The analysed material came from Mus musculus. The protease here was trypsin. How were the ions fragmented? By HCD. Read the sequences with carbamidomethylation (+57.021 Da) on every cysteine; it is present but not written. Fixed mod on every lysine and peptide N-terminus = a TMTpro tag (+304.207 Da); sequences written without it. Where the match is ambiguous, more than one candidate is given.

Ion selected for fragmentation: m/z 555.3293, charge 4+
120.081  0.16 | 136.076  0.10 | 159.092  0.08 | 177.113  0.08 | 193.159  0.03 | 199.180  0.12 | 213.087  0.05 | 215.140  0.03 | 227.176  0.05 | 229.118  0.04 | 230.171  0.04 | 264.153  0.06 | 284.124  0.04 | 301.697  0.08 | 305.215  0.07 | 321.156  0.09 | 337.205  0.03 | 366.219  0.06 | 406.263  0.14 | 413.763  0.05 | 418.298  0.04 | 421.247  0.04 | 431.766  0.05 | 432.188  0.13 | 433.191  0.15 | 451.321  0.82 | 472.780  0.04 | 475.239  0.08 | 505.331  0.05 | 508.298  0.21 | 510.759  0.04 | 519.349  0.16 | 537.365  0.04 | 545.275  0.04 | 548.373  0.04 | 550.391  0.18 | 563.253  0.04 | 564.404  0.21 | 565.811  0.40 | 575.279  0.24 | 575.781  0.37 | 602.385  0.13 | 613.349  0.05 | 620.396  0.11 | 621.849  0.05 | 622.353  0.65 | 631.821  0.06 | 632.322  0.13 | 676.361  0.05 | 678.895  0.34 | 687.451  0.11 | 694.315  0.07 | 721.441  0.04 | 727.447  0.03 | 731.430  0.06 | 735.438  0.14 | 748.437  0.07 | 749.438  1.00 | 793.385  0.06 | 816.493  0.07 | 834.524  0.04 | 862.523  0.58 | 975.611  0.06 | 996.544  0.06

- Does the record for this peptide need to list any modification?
  No reportable modification.

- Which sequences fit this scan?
  1) TLTELILDAQEHVK 99%

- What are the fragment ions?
  b4+ = 749.438, y1+ = 451.321, y8++ = 622.353, b5+ = 862.523, y7++ = 565.811, y9++ = 678.895, y6++ = 508.298, y2+ = 550.391, b2+ = 519.349, y10++ = 735.438, b1+ = 406.263, b3-H2O+ = 602.385, int LI-CO = 199.180, b3+ = 620.396, y3+ = 687.451, y4+ = 816.493, intact tag = 305.215, b6+ = 975.611, b4-H2O+ = 731.430, int LI = 227.176, y8-H2O++ = 613.349, a5+ = 834.524, y5++ = 472.780, a4+ = 721.441, int LD = 229.118, int LT = 215.140

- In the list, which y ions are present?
  y1, y2, y3, y4, y5, y6, y7, y8, y9 and y10.

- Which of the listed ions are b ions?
  b1, b2, b3, b4, b5 and b6.

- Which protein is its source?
  Nucleolar transcription factor 1 (Ubtf, P25976), residues 84 to 97.

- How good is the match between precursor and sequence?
  The calculated m/z equals 555.3289; accordingly, the error equals +0.7 ppm.